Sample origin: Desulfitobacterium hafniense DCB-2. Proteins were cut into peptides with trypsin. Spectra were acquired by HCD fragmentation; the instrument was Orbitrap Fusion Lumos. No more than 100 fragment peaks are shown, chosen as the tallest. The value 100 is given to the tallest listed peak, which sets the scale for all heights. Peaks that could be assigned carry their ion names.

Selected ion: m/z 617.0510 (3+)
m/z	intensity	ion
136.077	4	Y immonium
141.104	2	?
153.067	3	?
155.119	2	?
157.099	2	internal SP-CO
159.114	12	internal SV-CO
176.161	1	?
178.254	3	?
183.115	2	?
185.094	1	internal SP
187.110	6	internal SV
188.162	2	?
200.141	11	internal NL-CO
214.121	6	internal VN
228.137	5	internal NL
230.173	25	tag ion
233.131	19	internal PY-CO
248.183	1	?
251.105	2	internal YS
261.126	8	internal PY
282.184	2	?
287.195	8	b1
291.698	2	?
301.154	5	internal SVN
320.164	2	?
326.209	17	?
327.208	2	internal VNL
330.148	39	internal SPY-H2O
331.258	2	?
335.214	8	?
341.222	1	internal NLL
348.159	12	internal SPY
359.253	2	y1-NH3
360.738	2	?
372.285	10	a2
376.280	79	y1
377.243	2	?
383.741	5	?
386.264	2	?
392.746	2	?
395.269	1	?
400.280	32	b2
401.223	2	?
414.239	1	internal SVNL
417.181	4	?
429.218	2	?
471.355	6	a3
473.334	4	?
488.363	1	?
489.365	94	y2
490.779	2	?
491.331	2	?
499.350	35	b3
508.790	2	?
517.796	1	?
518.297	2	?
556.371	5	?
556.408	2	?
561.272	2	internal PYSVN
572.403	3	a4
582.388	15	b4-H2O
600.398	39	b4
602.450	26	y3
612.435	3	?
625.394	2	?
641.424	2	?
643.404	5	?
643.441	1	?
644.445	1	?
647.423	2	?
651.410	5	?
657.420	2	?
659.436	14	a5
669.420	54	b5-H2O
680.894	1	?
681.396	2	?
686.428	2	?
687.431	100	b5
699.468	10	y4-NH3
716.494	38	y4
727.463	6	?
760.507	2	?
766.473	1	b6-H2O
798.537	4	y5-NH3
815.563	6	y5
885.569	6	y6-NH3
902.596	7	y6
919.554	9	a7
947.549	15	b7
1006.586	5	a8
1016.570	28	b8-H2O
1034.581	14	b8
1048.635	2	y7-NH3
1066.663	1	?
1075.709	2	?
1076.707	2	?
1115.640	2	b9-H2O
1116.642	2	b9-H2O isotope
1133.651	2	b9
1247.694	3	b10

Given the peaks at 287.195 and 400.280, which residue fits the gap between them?
A difference of 113.085 is observed; it matches leucine or isoleucine (L/I), residue mass 113.084.

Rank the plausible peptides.
1. [+229.1629]-GIVTSPYSVNLLK[+229.1629], 0.99

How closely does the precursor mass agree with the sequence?
Compared with the calculated m/z (617.0448), the error amounts to +10.0 ppm.

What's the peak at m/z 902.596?
The peak at m/z 902.596 belongs to y6, i.e. the last 6 residues (SVNLLK), charge 1+.